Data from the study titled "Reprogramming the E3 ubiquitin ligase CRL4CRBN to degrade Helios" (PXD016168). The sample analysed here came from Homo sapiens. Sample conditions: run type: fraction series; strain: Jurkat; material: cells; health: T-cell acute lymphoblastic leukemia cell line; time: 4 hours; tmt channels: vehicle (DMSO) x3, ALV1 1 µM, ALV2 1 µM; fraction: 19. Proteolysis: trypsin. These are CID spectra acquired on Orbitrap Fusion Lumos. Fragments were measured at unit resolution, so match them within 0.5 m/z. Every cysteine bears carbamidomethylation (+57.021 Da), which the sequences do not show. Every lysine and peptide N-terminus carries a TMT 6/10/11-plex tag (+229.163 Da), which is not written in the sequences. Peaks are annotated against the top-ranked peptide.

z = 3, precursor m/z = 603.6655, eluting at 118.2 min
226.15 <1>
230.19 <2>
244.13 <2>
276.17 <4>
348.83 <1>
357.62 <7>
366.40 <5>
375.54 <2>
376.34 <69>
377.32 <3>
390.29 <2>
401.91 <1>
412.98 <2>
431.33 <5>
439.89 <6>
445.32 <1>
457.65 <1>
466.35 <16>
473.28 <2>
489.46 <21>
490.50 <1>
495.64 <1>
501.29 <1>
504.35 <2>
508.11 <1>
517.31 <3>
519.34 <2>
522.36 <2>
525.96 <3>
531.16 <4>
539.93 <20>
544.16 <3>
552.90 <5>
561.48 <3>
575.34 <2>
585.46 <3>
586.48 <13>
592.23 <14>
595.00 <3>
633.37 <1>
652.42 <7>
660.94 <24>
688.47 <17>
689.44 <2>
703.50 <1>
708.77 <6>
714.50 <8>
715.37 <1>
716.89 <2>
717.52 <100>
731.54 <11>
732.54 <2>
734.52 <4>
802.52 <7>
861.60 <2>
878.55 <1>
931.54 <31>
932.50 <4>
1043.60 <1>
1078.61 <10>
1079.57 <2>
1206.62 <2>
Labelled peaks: y4++ at 366.40, y1 at 376.34, y1 13C at 377.32, y5++ at 439.89, b6++ at 466.35, y2 at 489.46, y2 13C at 490.50, b7++ at 539.93, y7++ at 561.48, y3-H2O at 585.46, y3-NH3 at 586.48, b8-H2O++ at 595.00, b9++ at 660.94, b4 at 688.47, b4 13C at 689.44, y4-NH3 at 714.50, y4-NH3 13C at 715.37, b10++ at 717.52, y4 at 731.54, y4 13C at 732.54, b5 at 802.52, y5 at 878.55, b6 at 931.54, b6 13C at 932.50, b7 at 1078.61, b7 13C at 1079.57, b8 at 1206.62
Top candidate: EDTINEFQNLK (99%)
Molecular formula: C74[13C]8H131N17[15N]2O26
Calculated monoisotopic mass: 1807.9722 Da
Precursor error: +1.4 ppm
Matched intensity: 79%
Bond coverage: 7 of 10
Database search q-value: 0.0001
Protein match: Kinesin-like protein KIF20B (KIF20B, Q96Q89)
Taxon: Homo sapiens